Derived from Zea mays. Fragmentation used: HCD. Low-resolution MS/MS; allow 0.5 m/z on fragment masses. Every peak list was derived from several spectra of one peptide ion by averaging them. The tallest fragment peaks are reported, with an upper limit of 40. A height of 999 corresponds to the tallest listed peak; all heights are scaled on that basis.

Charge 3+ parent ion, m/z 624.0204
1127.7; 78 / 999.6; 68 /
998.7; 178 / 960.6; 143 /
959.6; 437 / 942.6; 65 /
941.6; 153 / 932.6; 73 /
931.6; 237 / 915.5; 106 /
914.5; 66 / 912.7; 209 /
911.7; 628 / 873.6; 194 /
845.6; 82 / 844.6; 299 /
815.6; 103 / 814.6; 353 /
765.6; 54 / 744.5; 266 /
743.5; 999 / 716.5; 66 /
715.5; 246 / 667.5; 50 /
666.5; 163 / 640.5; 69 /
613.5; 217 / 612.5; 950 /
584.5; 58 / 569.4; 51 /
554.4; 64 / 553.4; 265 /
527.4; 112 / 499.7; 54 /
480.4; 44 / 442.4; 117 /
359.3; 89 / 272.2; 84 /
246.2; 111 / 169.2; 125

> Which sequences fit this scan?
RALTLGMESPAAEALIVK
Confidence in the match: firm

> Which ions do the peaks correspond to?
y2+ = 246.2; y5++ = 272.2; y3+ = 359.3; b4+ = 442.4; b9++ = 480.4; a5+ = 527.4; a6+ = 584.5; b6+ = 612.5; b6+ 13C = 613.5; y7+ or b7+ = 743.5; y15++ = 765.6; y8+ = 814.6; y8+ 13C = 815.6; a8+ = 844.6; y9+ = 911.7; y9+ 13C = 912.7; a9+ = 931.6; b9-H2O+ = 941.6; b9+ = 959.6; b9+ 13C = 960.6; y10+ = 998.7; y10+ 13C = 999.6